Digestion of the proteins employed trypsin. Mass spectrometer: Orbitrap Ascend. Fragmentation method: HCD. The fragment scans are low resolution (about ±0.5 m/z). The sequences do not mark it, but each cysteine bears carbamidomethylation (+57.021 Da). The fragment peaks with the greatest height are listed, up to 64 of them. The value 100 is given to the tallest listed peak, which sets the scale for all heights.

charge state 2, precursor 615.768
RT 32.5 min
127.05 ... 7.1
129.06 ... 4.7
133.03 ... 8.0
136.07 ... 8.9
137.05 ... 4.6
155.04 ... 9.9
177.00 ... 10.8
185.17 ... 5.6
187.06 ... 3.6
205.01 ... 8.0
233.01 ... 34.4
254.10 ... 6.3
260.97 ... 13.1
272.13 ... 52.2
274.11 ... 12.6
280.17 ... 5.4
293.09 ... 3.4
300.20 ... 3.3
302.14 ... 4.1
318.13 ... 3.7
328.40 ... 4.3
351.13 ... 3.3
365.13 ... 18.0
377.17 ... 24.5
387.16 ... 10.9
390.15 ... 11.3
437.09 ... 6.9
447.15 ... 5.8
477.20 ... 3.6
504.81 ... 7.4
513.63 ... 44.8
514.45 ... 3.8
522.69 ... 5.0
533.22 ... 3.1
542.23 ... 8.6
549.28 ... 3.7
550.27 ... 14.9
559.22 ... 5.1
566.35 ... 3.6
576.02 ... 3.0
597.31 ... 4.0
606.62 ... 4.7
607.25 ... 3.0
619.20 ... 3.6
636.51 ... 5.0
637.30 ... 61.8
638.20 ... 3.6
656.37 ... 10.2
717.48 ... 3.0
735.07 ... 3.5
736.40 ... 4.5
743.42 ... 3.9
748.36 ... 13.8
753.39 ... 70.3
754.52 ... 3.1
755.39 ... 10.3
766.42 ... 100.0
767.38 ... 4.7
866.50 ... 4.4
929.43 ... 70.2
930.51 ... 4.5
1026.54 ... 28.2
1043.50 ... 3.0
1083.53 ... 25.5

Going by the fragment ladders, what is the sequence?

Precursor: m/z 615.768; charge: 2+; neutral mass: 1229.521 Da.

We read the y series from the C-terminus, starting from water plus a proton (19.018):
y ion 185.17: +166.15 = residues left unassigned
y ion 272.13: +86.96 = S
y ion 387.16: +115.03 = D
y ion 550.27: +163.11 = Y
y ion 637.30: +87.03 = S
y ion 766.42: +129.12 = E
y ion 929.43: +163.01 = Y
y ion 1026.54: +97.11 = P
y ion 1083.53: +56.99 = G
Subtracting the last y ion from MH+: 147.00 = F

b ladder, starting at 1.007 for a proton, read from the N-terminus:
b2 205.01: +204.00 = perhaps F + G, or G + M(+15.99) (order unknown)
b3 302.14: +97.13 = P

From these steps alone: FGPYESYDS<gap 166.15>.

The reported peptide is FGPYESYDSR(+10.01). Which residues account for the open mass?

R(+10.01) accounts for the 166.15 gap (calc. 166.109).
Calculated mass 1229.523 Da; observed 1229.521 Da.

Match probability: 0.99
Annotation:
136.07 → imm(Y)
177.00 → a2+
185.17 → y1+
187.06 → b2-H2O+
205.01 → b2+
254.10 → y2-H2O+
272.13 → y2+
274.11 → a3+
302.14 → b3+
387.16 → y3+
447.15 → b4-H2O+
513.63 → y8++
542.23 → y9++
550.27 → y4+
619.20 → y5-H2O+
637.30 → y5+
638.20 → y5+ M+1
748.36 → y6-H2O+
766.42 → y6+
767.38 → y6+ M+1
929.43 → y7+
930.51 → y7+ M+1
1026.54 → y8+
1083.53 → y9+